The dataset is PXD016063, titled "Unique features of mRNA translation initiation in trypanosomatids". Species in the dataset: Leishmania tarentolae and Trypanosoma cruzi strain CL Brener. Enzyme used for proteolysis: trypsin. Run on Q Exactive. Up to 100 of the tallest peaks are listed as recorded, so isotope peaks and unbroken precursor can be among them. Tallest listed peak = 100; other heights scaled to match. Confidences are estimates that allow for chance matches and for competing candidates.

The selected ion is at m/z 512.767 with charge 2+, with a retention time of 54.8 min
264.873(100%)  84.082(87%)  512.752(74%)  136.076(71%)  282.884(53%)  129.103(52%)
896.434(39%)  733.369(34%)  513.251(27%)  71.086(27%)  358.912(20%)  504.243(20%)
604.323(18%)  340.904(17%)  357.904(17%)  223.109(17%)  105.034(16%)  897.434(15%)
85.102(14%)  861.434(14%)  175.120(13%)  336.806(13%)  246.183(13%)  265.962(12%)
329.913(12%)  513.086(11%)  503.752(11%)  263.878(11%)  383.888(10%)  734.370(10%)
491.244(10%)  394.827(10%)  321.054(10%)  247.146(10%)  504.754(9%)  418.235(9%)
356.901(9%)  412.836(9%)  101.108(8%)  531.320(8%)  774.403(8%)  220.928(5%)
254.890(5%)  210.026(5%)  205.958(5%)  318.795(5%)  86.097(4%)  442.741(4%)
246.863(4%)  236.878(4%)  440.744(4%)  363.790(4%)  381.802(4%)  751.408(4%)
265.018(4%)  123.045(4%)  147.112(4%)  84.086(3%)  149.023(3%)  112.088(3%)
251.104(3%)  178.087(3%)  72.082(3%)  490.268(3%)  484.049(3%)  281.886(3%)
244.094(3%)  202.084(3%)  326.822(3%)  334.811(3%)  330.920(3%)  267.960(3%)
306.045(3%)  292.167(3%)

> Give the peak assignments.
y1+ +R	175.12
y4+ +NVC	491.24
y5+ +L	604.32
y6+ +E	733.37
y7+ +Y	896.43
b2+ +KY	292.17
a1+	101.11
immonium V	72.08
immonium K-NH3	84.08
immonium L/I	86.10
immonium R-NH3	112.09
immonium Y	136.08
y6+ M+1	734.37
y7+ M+1	897.43

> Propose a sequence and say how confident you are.
1. KYELNVCR (almost certain)

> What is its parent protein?
Ribosomal protein S29, putative (Tc00.1047053511015.20, Q4CMS5, Trypanosoma cruzi), residues 34 to 41; it is shared, with other genes numbering 3.

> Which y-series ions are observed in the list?
y1, y4, y5, y6 and y7.